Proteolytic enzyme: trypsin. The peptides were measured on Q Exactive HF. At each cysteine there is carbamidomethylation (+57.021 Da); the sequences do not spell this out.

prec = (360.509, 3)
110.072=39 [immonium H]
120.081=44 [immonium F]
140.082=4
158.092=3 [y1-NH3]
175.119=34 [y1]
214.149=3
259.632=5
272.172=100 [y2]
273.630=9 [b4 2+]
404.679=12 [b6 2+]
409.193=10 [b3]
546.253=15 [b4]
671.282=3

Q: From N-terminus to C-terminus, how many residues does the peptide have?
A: It has 8 residues.

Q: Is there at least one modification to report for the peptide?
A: No, none to report.

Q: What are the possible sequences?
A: HRDHFDPR
Posterior probability: 99%

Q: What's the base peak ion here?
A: m/z 272.172 = y2; the last 2 residues (PR), charge 1+.

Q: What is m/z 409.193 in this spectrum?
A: The m/z 409.193 peak is b3, meaning the first 3 residues (HRD), charge 1+.